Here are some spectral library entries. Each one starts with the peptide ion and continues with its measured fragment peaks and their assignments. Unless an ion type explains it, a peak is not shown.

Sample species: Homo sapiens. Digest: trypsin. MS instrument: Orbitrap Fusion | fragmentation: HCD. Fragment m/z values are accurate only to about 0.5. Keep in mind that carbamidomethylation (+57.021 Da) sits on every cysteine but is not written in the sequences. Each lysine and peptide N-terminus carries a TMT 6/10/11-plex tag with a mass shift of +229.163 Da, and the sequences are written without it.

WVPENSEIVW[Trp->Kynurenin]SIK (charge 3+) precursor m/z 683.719
376.3; 100 "y1"
377.3; 19 "y1 iso1"
487.4; 10 "a2"
489.5; 29 "y2"
515.4; 44 "b2"
516.4; 10 "b2 iso1"
536.4; 33 "b7++"
554.3; 12 "y7++"
576.5; 35 "y3"
577.5; 10 "y3 iso1"
741.5; 20 "b4"
766.5; 22 "y4"
827.6; 10 "a5"
855.5; 11 "b5"
865.7; 12 "y5"
1071.7; 33 "b7"
1072.7; 14 "b7 iso1"
1184.8; 14 "b8"
Conf.: 90%

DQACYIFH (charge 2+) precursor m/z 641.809
120.2; 20 "immonium F"
136.1; 33 "immonium Y"
156.1; 96 "y1"
285.3; 20 "y2-H2O"
303.2; 34 "y2"
345.3; 10 "b1"
416.3; 3 "y3"
445.3; 5 "a2"
473.4; 17 "b2"
516.4; 6 "a3"
544.4; 27 "b3"
676.5; 17 "a4"
687.4; 4 "b4-NH3"
704.4; 81 "b4"
705.5; 5 "b4 iso1"
867.6; 100 "b5"
868.7; 6 "b5 iso1"
952.6; 17 "a6"
980.7; 43 "b6"
1127.8; 21 "b7"
1128.8; 8 "b7 iso1"
Conf.: 99%